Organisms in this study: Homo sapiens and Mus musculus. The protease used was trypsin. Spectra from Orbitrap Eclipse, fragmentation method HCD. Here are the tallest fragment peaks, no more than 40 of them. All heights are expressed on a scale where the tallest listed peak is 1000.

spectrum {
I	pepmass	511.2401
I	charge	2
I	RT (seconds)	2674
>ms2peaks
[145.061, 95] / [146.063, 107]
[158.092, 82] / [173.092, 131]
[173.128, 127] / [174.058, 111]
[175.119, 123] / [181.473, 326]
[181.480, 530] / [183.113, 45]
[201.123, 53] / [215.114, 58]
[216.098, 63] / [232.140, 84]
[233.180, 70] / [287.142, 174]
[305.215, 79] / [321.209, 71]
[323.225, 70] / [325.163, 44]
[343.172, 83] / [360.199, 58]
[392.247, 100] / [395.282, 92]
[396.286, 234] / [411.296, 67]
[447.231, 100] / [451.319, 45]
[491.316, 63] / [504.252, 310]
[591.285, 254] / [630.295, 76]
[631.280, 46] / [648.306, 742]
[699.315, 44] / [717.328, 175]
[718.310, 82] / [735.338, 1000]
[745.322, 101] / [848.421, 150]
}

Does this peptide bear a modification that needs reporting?
Yes, record acetylation on the N-terminus.

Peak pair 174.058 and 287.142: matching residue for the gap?
Observed difference: 113.084. Matching residue: leucine or isoleucine (L/I). Residue mass: 113.084.

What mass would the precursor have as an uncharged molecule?
Subtract 1.00728 from the m/z and multiply the result by 2: 1020.466 Da.

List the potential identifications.
1) [Acetyl]-MLSGSGSQGR (prob. 99%)

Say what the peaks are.
  735.338 y8
  648.306 y7
  504.252 y5
  591.285 y6
  717.328 y8-18
  287.142 b2
  848.421 y9
  173.128 int(LS-28)
  175.119 y1
  174.058 b1
  146.063 a1
  447.231 y4
  145.061 int(SG)
  232.140 y2
  343.172 y3-17
  718.310 y8-17
  158.092 y1-17
  630.295 y7-18
  216.098 int(SQ)
  215.114 y2-17
  360.199 y3
  201.123 int(LS)
  631.280 y7-17
  183.113 int(LS-18)